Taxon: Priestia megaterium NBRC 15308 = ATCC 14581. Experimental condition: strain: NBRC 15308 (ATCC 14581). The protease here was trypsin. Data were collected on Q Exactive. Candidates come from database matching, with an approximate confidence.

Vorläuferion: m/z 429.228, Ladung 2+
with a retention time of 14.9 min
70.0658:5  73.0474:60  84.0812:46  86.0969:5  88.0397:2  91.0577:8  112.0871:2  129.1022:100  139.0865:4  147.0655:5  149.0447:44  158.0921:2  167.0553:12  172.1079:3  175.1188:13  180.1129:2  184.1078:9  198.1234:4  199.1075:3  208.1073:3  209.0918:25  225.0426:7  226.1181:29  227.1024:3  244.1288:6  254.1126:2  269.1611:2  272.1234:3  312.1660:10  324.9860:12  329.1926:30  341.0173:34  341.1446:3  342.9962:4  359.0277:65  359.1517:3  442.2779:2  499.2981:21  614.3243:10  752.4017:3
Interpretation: DKDGIPGR, 0.99
PTMs: none
Theoretical neutral mass: 856.4403 Da
Bond coverage: 5 of 7
Protein match: Large ribosomal subunit protein uL2 (rplB, A0A0B6AN09)
Residues: 70-77
Organism: Priestia megaterium
Stretches of unproven order: D1-K2, P6-G7
Identified fragments: immonium P (70.07); immonium K-NH3 (84.08); immonium L/I (86.10); a1 (88.04); immonium R-NH3 (112.09); y1-NH3 (158.09); y1 (175.12); b2-H2O (226.12); b2-NH3 (227.10); b2 (244.13); y3-NH3 (312.17); y3 (329.19); b3-H2O (341.14); b3 (359.15); y4 (442.28); y5 (499.30); y6 (614.32)